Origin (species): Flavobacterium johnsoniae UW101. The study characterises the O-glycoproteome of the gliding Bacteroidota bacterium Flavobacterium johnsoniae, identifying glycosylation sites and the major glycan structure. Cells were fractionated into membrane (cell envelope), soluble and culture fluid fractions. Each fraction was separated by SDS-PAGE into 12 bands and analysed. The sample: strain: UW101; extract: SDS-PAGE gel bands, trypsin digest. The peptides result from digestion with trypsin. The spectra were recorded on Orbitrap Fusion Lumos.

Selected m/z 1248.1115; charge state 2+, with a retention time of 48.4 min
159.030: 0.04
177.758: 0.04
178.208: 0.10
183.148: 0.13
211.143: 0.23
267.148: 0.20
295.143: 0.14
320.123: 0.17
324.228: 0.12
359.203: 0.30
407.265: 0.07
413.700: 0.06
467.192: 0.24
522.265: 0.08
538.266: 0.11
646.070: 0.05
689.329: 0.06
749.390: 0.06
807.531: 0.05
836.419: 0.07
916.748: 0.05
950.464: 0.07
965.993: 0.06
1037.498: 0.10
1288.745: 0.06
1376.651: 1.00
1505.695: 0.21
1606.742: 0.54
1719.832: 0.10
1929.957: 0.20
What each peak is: y3 +PSR 359.203, y4 +Y 522.265, y6 +NL 749.390, y7 +S 836.419, y8 +N 950.464, y9 +S 1037.498, y12 +PQN 1376.651, y13 +E 1505.695, y14 +T 1606.742, y15 +I 1719.832, y17 +PL 1929.957, b2 +FF 295.143, b4 +GD 467.192, a2 267.148, int(PL-CO) 183.148, int(PL) 211.143, int(FGD) 320.123, int(PLI) 324.228
Ranked matches: {"FFGDVPLITEPQNSNSNLYPSR": "99%"}
Modified residues: none
Chemical formula: C112H167N29O36
Monoisotopic mass: 2494.2129 Da
Error: -1.8 ppm
Intensity explained: 84%
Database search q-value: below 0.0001
Organism: Flavobacterium johnsoniae
Observed mass: 2494.208 Da
Residues the ladder does not order: G3-D4, P6-L7, P11-N13, N17-L18, P20-R22